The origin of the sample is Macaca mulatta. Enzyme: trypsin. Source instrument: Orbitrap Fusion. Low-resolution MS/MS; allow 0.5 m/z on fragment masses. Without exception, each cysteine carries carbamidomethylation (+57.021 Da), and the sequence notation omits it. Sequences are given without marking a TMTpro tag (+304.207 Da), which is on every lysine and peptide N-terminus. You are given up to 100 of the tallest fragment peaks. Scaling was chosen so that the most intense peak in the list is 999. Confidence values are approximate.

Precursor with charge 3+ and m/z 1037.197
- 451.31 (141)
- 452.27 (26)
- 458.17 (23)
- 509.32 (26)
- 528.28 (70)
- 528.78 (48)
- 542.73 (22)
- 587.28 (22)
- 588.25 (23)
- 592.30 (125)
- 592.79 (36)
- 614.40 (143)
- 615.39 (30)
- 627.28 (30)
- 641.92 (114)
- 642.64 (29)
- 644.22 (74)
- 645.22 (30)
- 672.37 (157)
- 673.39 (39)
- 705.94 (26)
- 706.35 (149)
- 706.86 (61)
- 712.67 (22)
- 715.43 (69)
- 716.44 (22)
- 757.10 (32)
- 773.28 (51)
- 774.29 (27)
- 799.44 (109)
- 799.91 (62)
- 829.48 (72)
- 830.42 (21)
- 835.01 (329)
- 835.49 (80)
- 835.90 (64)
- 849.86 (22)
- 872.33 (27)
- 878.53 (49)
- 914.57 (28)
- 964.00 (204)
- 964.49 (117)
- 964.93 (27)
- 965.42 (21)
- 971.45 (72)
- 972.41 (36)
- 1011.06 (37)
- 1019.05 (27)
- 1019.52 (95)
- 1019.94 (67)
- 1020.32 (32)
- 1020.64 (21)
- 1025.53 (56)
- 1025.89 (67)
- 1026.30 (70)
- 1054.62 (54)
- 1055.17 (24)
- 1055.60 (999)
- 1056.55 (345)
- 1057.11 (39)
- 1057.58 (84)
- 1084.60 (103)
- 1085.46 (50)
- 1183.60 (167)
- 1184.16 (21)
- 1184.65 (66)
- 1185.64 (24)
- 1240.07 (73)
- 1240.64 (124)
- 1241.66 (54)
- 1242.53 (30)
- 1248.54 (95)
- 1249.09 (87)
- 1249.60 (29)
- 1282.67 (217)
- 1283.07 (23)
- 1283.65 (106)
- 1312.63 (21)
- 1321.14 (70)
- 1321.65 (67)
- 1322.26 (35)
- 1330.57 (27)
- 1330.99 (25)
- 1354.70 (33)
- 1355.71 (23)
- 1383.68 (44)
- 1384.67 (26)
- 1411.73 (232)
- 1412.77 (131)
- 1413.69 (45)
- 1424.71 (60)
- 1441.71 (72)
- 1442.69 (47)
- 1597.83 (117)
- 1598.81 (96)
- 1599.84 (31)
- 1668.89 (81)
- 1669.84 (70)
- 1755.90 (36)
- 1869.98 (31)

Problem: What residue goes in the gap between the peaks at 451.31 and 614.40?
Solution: The gap is 163.09, which matches tyrosine (Y), residue mass 163.06.

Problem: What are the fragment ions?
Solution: y1 451.31, y2 614.40, y3 715.43, y4 829.48, y6 1055.60, y6(2+) 528.28, y8 1240.64, y9 1354.70, y10 1441.71, y11(2+) 757.10, y13(2+) 914.57, b2 509.32, b3 672.37, b6 971.45, b7 1084.60, b9 1282.67, b9(2+) 641.92, b10 1411.73, b10(2+) 706.35, b11 1597.83, b11(2+) 799.44, b12 1668.89, b12(2+) 835.01, b13 1755.90, b13(2+) 878.53, b14 1869.98, b20(2+) 1248.54, y10-NH3 1424.71, y7(2+) or b8(2+) 592.30, y14(2+) or b15(2+) 964.00, y7 or b8 1183.60, y1+i 452.27, y2+i 615.39, b3+i 673.39, y3+i 716.44, y4+i 830.42, b6+i 972.41, y6+i 1056.55, b7+i 1085.46, y8+i 1241.66, y9+i 1355.71, b10+i 1412.77, y10+i 1442.69, b11+i 1598.81, b12+i 1669.84

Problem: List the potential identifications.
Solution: GFYPSDIVVEWASNGQPENTYK
Confidence in the match: firm, 99%

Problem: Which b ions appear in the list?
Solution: b2, b3, b6, b7, b9, b10, b11, b12, b13, b14 and b20.